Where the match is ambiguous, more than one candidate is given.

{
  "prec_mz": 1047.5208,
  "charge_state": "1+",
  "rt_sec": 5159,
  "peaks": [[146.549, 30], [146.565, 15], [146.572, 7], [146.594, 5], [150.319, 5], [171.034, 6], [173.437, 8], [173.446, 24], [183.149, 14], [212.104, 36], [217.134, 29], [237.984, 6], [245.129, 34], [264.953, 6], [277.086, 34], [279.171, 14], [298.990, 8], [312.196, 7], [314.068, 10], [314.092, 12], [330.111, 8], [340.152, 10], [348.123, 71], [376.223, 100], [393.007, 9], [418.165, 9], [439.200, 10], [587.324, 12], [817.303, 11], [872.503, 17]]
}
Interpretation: M[Oxidation]EAIPNPFI
Confidence in the match: firm
Chemical formula: C48H74N10O14S
Monoisotopic mass: 1046.5107 Da
Backbone bonds with an ion: 5 of 8
Protein match: U6 snRNA-associated Sm-like protein LSm7 (LSM7, Q9UK45)
Location: 90-98
Measured neutral mass: 1046.514 Da
What each peak is: 279.171 (y2+), 376.223 (y3+), 587.324 (y5+), 277.086 (b2+), 348.123 (b3+), 212.104 (int PN), 217.134 (int PF-CO), 245.129 (int PF)

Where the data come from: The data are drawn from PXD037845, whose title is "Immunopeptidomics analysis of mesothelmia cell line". The sample was taken from Homo sapiens. Protease: none. Instrument = Orbitrap Fusion.